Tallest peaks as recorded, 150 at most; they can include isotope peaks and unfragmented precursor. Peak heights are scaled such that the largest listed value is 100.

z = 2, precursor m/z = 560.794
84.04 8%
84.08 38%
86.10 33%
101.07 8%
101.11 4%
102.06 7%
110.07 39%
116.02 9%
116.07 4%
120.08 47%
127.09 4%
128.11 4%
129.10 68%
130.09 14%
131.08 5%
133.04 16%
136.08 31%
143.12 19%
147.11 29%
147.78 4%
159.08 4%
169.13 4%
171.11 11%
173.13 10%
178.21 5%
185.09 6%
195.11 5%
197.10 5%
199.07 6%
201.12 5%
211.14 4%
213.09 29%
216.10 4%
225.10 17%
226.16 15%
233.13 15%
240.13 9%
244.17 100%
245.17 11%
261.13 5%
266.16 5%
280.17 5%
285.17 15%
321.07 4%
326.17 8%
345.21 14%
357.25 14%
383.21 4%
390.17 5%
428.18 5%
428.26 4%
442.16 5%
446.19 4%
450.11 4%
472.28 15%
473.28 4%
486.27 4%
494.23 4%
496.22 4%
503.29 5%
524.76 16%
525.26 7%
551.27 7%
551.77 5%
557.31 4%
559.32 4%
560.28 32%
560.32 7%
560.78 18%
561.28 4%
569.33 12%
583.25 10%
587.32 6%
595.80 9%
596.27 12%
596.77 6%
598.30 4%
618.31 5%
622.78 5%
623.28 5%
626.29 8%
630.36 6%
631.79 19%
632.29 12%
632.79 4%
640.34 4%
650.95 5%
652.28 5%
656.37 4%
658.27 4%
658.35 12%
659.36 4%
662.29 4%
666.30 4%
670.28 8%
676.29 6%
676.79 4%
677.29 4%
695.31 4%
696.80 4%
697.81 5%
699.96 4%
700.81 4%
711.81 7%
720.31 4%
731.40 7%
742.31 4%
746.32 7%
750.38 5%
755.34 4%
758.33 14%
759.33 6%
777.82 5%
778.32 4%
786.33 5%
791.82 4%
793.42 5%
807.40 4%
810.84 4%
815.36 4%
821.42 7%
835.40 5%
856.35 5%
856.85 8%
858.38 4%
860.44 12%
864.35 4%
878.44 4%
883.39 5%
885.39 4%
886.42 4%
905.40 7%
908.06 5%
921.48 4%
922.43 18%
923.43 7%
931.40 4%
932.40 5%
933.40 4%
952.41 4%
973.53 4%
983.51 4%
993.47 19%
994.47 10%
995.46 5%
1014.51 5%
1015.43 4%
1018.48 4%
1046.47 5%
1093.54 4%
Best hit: KNKT[+79.9663]PVEPK
Estimated probability: 98%
Elemental formula: C46H82N13O17P | Monoisotopic mass: 1119.5689 Da | Share of listed intensity explained: 25% | Cleavages seen: 5 of 8 | Measured neutral mass: 1119.573 Da | Order not fixed by the main ion series: K1-N2, K3-T4, V6-E7
Peak identities:
147.11,y1 +K
244.17,y2 +P
472.28,y4 +VE
569.33,y5 +P
285.17,y5 2+
878.44,y7 +KT[+79.9663]
129.10,y1-H2O
130.09,y1-NH3
226.16,y2-H2O
101.11,a1
84.04,Imm-E-H2O
84.08,Imm-K-NH3
102.06,Imm-E
245.17,y2 iso1
473.28,y4 iso1

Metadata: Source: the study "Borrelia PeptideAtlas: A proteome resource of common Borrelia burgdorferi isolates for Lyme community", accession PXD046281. The analysed material came from Borreliella burgdorferi. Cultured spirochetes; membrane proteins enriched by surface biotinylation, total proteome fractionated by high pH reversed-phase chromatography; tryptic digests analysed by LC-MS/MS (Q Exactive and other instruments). The sample: run type: fraction series; strain: B31-5A4; extract: total proteome, high pH reversed-phase fractionation; fraction: fraction 11.